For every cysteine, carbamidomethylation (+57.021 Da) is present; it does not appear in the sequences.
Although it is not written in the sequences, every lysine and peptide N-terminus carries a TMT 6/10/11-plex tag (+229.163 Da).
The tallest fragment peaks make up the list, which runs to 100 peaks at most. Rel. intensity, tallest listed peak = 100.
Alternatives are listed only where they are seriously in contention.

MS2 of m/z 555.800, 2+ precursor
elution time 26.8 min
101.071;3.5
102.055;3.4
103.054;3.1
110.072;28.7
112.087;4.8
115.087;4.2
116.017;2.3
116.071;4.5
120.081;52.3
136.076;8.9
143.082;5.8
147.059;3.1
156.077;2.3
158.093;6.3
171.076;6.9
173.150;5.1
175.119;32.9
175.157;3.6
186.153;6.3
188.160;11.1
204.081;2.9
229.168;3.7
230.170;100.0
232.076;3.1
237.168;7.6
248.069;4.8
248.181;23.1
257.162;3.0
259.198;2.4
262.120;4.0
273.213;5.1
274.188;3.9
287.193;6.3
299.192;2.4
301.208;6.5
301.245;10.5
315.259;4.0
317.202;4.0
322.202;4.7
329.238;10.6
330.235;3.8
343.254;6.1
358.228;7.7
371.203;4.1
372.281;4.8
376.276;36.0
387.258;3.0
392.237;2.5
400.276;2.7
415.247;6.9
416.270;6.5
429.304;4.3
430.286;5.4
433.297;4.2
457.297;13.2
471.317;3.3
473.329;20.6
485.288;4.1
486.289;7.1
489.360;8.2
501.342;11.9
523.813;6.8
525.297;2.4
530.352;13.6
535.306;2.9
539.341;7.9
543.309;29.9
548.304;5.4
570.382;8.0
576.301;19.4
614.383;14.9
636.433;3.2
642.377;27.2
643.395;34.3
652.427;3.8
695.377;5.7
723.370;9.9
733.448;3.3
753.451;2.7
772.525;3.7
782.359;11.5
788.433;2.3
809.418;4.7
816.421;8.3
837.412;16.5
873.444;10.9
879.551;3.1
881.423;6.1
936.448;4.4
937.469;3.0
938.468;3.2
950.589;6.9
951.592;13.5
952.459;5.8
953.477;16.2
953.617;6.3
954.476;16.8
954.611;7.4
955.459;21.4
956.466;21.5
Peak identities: 175.119 -> y_1 +R; 274.188 -> y_2 +V; 782.359 -> y_6; 329.238 -> b_1 +V; 416.270 -> b_2 +S; 576.301 -> b_3 +C; 723.370 -> b_4 +F; 837.412 -> b_5 +N; 158.093 -> y_1-NH3; 257.162 -> y_2-NH3; 371.203 -> y_3-NH3; 301.245 -> a_1; 548.304 -> a_3; 695.377 -> a_4; 809.418 -> a_5; 112.087 -> imm R-NH3; 120.081 -> imm F; 230.170 -> cleaved tag
Putative IDs: {"VSCFNVR": "99%"}
PTMs: only the fixed ones | Elemental formula: C45[13C]4H80N13[15N]O13S | Calculated monoisotopic mass: 1109.5855 Da | Explained intensity: 32% | Backbone bonds with an ion: 6 of 6 | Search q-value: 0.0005 | Protein: Integrin alpha-V (ITGAV, P06756) | Residues: 500-506 | Residues the ladder does not order: none

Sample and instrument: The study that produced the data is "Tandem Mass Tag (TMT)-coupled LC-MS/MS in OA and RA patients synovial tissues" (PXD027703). Species sampled: Homo sapiens. The sample: run type: fraction series; material: synovial tissue; mixed groups: rheumatoid arthritis pools and osteoarthritis pools; extract: high pH reversed-phase peptide fraction. The enzyme used for digestion was trypsin. Fragmentation was carried out by HCD, with Q Exactive as the instrument.